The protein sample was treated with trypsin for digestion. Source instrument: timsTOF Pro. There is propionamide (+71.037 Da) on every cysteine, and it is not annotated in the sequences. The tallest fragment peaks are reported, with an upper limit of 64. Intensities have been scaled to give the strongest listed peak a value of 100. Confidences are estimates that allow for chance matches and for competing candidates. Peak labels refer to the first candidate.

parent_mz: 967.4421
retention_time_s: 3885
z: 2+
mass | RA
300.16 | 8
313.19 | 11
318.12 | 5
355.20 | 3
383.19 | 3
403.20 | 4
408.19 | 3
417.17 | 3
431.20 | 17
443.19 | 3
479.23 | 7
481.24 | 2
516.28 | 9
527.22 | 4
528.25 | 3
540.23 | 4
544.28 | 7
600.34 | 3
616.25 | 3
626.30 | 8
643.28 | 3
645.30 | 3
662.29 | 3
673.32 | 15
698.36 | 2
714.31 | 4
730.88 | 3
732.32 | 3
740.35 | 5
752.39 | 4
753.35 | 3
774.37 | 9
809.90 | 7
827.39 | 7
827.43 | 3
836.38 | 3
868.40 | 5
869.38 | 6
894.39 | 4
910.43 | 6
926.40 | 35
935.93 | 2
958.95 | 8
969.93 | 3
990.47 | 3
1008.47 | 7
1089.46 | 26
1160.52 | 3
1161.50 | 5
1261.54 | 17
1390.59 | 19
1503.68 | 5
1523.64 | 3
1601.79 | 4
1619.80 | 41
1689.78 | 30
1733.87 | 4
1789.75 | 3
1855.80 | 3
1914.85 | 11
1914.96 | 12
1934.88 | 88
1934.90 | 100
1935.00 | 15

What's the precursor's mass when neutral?
Neutral mass = 2 × (m/z − 1.00728) = 1932.870 Da.

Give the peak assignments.
408.19 -> y3, 479.23 -> y4, 626.30 -> y5, 740.35 -> y6, 869.38 -> y7, 926.40 -> y8, 1089.46 -> y9, 1160.52 -> y10, 1261.54 -> y11, 1390.59 -> y12, 1503.68 -> y13, 300.16 -> b3, 431.20 -> b4, 544.28 -> b5, 673.32 -> b6, 774.37 -> b7, 1008.47 -> b9, 827.39 -> b8-H2O, 990.47 -> b9-H2O, 403.20 -> a4, 516.28 -> a5

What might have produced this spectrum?
LGEMIETAYGENFACSK
Certainty: almost certain
Alternative assignments: nothing close

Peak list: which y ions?
y3, y4, y5, y6, y7, y8, y9, y10, y11, y12 and y13.

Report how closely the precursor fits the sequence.
Error +5.1 ppm vs. calculated m/z 967.4372.

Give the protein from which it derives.
Threonine synthase-like 1 (THNSL1, Q8IYQ7), residues 310 to 326.

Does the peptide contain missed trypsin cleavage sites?
Missed cleavages: none.